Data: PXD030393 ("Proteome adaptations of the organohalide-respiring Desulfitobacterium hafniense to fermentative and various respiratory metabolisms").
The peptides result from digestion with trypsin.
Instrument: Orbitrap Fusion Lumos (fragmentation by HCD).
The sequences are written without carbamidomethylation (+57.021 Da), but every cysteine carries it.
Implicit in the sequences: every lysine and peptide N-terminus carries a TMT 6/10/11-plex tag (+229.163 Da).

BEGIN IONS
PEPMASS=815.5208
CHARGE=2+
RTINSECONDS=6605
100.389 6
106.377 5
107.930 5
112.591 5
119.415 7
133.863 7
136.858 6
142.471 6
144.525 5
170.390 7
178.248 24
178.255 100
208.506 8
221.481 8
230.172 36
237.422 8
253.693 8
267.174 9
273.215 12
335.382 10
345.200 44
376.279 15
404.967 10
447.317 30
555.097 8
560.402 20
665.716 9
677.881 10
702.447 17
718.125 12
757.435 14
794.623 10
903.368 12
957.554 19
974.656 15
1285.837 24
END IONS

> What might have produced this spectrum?
DPTLTLSLIAK
Confidence: 99%

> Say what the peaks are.
  230.172 intact tag
  345.200 b1
  376.279 y1
  447.317 y2
  560.402 y3
  757.435 b5
  957.554 b7
  974.656 y7
  1285.837 y10

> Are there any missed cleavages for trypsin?
No, none.

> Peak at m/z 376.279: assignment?
It is y1 at m/z 376.279: the last residue (K), charge 1+.

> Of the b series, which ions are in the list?
b1, b5 and b7.